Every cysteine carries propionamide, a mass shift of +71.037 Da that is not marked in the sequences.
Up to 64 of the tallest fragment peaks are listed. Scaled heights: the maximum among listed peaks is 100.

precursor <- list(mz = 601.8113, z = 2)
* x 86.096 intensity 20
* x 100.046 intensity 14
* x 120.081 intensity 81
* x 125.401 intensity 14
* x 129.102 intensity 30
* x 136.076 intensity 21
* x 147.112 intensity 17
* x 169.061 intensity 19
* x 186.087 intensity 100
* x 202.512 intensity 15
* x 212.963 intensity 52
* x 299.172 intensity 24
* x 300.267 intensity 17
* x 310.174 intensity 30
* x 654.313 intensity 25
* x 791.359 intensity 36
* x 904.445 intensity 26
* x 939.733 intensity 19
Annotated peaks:
y1 147.112
y2 310.174
y5 654.313
y6 791.359
y7 904.445
b2 186.087
b3 299.172
y1-H2O 129.102
b2-NH3 169.061
imm(L/I) 86.096
imm(Y) 136.076
Sequence: GQILHSQEYK, probability 99%
Share of listed intensity explained: 62%
Cleavages seen: 6 of 9
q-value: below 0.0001

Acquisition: The sample originates from Bos taurus. Digested with trypsin. Mass spectrometer used: Q Exactive HF.